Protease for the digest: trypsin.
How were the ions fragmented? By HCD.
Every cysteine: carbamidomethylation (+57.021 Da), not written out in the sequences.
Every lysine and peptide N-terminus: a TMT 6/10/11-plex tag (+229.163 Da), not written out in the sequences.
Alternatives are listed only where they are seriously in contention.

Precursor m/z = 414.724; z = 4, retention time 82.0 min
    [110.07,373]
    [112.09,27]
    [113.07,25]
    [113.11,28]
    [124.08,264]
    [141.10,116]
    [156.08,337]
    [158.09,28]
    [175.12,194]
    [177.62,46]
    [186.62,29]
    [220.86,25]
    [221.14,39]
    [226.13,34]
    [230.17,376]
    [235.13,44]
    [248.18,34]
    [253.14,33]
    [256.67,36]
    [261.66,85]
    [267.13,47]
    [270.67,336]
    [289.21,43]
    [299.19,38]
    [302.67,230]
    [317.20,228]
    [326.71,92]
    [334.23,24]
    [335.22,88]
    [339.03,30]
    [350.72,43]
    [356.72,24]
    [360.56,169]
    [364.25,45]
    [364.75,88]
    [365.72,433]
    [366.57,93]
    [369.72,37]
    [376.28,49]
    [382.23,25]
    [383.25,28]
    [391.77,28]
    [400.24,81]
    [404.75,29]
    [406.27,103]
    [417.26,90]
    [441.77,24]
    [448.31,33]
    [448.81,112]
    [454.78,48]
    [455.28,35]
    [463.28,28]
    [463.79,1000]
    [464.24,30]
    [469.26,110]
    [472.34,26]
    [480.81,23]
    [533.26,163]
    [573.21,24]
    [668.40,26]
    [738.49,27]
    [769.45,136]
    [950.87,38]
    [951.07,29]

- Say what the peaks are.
  imm. H (110.07) | imm. R-NH3 (112.09) | y1-NH3 (158.09) | y1 (175.12) | whole tag (230.17) | a1 (289.21) | b1 (317.20) | y3-NH3++ (326.71) | y3++ (335.22) | b2-CH4SO (400.24) | y5-NH3++ (404.75) | y6-H2O++ (454.78) | y6-NH3++ (455.28) | y6++ (463.79) | b2 (464.24) | b3-H3PO4 (533.26)

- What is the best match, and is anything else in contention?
  SM[+15.9949]S[+79.9663]VTGVHKR 90% or SM[+15.9949]SVT[+79.9663]GVHKR 10%
The fragments leave the site open.

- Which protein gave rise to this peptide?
  Serine/threonine-protein phosphatase (CHLRE_01g050850v5, A0A2K3E829), residues 518 to 527.